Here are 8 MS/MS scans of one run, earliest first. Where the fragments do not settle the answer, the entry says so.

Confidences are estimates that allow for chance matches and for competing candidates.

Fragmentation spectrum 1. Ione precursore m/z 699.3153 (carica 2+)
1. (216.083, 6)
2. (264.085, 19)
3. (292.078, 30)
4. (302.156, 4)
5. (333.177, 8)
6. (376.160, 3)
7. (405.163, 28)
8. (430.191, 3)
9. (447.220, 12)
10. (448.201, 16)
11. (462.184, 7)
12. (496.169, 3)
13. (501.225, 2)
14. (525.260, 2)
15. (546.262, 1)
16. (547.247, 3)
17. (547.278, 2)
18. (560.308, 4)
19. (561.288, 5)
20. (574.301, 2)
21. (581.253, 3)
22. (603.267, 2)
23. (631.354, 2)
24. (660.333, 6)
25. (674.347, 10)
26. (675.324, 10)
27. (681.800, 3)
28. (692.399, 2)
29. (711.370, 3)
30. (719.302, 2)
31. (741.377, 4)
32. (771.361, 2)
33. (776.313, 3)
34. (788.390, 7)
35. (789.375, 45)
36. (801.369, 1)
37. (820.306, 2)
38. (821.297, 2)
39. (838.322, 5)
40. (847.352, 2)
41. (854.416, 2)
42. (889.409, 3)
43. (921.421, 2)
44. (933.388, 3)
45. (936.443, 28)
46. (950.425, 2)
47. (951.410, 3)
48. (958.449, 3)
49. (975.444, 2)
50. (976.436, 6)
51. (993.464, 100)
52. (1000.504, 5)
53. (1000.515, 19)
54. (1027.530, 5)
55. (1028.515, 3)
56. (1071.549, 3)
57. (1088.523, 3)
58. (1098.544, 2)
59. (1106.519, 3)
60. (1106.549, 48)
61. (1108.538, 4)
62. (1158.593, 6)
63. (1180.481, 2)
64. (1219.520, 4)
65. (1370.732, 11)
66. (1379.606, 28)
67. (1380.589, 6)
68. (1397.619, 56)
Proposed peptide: C[+57.0215]MLGFN[+0.9840]NINDAK (toss-up); or C[+57.0215]MLGFNN[+0.9840]INDAK (long shot)
The fragments leave the site open.
Identified fragments (top candidate): 264.09 is a2, 292.08 is b2, 302.16 is int. MLG, 333.18 is y3, 405.16 is b3, 430.19 is y4-17, 447.22 is y4, 462.18 is b4, 560.31 is y5, 674.35 is y6, 771.36 is y7-18, 789.38 is y7, 820.31 is b7-18, 821.30 is b7-17, 838.32 is b7, 933.39 is b8-18, 936.44 is y8, 951.41 is b8, 976.44 is y9-17, 993.46 is y9, 1106.55 is y10, 1180.48 is b10, 1397.62 is p

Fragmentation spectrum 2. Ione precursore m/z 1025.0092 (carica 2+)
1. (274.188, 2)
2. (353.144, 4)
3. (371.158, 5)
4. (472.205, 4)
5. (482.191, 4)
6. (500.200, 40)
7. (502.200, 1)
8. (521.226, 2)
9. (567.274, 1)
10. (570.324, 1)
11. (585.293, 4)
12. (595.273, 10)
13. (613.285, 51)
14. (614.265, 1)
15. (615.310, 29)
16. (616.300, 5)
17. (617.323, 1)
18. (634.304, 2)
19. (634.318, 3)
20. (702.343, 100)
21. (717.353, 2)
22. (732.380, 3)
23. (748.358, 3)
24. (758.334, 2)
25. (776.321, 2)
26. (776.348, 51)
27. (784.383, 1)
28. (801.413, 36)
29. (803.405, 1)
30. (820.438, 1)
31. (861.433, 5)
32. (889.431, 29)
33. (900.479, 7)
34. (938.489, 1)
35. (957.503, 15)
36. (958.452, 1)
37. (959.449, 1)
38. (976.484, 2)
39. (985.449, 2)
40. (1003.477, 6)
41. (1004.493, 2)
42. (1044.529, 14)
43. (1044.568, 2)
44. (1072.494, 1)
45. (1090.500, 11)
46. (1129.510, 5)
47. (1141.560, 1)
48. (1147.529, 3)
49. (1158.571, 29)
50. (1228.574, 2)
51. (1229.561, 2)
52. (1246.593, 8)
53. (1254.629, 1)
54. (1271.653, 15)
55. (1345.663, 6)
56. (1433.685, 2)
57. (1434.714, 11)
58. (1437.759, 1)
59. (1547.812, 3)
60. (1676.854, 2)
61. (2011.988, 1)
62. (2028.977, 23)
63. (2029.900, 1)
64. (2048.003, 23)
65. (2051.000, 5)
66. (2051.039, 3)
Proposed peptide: unidentified

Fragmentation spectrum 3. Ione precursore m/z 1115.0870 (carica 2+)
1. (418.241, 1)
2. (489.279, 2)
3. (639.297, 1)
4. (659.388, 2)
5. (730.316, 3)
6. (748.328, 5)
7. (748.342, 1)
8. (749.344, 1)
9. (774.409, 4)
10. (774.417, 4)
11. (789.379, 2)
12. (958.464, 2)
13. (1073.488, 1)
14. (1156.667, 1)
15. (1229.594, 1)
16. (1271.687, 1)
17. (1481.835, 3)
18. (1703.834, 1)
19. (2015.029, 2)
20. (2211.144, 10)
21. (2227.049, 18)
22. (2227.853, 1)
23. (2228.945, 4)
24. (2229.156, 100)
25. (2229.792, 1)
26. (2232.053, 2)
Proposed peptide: ITC[+57.0215]TNGTPIDGVLIN[+0.9840]AVASVGR (very likely)
Identified fragments: 418.24 is y4, 489.28 is y5, 659.39 is y7, 730.32 is b7-18, 748.33 is b7, 774.41 is y8, 958.46 is b9, 1073.49 is b10, 1156.67 is y12, 1229.59 is b12, 1271.69 is y13, 1481.84 is y15, 2015.03 is y20, 2229.16 is p

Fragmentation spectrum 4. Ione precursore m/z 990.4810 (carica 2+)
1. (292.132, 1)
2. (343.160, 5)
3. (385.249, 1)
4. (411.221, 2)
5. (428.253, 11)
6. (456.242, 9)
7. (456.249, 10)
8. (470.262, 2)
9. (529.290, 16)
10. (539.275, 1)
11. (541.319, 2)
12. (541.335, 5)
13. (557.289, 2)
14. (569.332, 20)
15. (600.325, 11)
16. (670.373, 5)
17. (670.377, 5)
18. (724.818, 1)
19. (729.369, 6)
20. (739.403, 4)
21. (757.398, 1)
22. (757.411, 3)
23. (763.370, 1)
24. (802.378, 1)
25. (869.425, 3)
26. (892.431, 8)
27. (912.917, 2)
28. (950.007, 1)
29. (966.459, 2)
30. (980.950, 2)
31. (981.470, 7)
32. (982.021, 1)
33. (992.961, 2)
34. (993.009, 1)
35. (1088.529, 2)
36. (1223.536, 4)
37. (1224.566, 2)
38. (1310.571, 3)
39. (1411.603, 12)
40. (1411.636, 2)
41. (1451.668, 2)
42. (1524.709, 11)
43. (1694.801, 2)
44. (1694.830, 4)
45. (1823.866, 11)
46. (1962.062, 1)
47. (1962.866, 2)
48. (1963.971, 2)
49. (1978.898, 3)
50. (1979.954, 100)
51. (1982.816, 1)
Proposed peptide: GVEGIITSN[-17.0265]AYYEAPWAR (likely)
Identified fragments: 343.16 is b4, 428.25 is a5, 456.24 is b5, 529.29 is y4, 541.34 is a6, 569.33 is b6, 600.33 is y5, 670.38 is b7, 729.37 is y6, 739.40 is b8-18, 757.41 is b8, 892.43 is y7, 981.47 is p-18(2+), 1088.53 is b11, 1223.54 is y10, 1310.57 is y11, 1411.64 is y12, 1451.67 is b14, 1524.71 is y13, 1694.83 is y15, 1823.87 is y16, 1979.95 is p

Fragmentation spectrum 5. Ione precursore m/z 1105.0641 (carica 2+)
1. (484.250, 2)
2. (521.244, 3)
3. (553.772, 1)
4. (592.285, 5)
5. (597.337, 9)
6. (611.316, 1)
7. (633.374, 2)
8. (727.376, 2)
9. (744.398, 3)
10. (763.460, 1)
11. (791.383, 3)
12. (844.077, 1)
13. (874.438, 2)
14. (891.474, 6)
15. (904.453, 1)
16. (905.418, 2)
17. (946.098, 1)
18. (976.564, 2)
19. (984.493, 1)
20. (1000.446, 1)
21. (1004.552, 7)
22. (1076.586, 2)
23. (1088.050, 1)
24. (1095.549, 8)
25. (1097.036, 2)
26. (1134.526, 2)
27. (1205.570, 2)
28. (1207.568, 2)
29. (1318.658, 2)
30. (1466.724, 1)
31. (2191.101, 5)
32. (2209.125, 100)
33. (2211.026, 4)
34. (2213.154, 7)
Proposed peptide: IQNQLFFIATQNAQAW[+31.9898]QR (very likely)
Identified fragments: 484.25 is b4, 521.24 is y3, 592.29 is y4, 597.34 is b5, 727.38 is b6-17, 744.40 is b6, 791.38 is y6, 874.44 is b7-17, 891.47 is b7, 905.42 is y7, 976.56 is a8, 984.49 is y16(2+), 1004.55 is b8, 1134.53 is y9, 1205.57 is y10, 1318.66 is y11, 2209.13 is p

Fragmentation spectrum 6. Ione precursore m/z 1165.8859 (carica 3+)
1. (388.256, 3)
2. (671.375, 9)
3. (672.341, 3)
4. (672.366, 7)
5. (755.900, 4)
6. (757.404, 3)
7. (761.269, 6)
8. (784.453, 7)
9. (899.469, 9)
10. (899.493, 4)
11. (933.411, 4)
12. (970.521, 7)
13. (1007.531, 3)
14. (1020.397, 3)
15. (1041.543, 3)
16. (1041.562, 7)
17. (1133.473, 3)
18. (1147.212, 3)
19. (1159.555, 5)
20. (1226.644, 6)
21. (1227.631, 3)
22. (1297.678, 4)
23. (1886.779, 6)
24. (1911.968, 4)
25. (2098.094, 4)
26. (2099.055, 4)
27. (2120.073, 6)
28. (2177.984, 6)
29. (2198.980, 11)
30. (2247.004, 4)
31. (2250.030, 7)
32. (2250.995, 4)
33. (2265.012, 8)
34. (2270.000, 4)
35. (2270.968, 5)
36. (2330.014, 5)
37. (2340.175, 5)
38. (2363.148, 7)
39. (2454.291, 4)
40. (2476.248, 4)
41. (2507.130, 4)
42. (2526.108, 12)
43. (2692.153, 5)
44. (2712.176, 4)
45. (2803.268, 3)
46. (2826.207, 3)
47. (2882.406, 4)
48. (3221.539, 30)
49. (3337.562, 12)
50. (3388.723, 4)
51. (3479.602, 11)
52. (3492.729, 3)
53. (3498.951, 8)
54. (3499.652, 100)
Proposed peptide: no reliable match

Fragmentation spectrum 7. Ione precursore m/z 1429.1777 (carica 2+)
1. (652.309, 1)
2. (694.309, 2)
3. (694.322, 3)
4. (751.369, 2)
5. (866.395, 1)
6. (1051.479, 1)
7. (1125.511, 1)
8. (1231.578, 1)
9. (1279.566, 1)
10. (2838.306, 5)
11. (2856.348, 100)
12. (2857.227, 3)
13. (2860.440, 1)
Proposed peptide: FTFAQGVDANNNAVIAVN[+0.9840]TTNPDGSYR (long shot); or FTFAQGVDANNNAVIAVNTTN[+0.9840]PDGSYR (long shot)
The fragments leave the site open.
Identified fragments (top candidate): 652.31 is b6, 694.32 is y6, 751.37 is b7, 866.40 is b8, 1051.48 is b10, 1231.58 is y24(2+), 1279.57 is b12

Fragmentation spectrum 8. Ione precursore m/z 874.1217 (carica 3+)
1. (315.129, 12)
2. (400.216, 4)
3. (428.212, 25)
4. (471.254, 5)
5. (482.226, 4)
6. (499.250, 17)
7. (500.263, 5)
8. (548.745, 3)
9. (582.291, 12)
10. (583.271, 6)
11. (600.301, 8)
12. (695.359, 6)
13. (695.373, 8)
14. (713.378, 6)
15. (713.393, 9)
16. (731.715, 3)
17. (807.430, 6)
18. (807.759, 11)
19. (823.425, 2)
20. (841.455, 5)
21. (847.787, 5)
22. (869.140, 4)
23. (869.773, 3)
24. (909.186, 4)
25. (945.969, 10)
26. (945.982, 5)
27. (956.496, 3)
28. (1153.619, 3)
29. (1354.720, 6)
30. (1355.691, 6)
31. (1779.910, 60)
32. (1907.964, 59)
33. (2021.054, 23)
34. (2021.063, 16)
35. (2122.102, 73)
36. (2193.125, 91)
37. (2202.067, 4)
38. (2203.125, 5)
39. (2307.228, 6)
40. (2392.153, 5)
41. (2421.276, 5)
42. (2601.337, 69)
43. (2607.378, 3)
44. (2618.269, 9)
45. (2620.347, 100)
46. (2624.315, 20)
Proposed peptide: AENIATIQPLITWVDTEHN[+0.9840]AVQR (toss-up); or AENIATIQPLITWVDTEHNAVQ[+0.9840]R (long shot)
The fragments leave the site open.
Identified fragments (top candidate): 315.13 is b3, 428.21 is b4, 471.25 is a5, 482.23 is b5-17, 499.25 is b5, 582.29 is b6-18, 583.27 is b6-17, 600.30 is b6, 695.37 is b7-18, 713.38 is b7, 807.43 is y21(3+), 807.76 is y21(3+) 13C, 823.43 is b8-18, 841.46 is b8, 945.97 is y16-17(2+), 1153.62 is y20(2+), 1779.91 is y15, 1907.96 is y16, 2021.05 is y17, 2122.10 is y18, 2193.13 is y19, 2202.07 is b20-17, 2620.35 is p

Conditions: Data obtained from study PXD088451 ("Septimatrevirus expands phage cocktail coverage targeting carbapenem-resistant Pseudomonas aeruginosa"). Enzyme used for proteolysis: trypsin. Data acquired on timsTOF HT.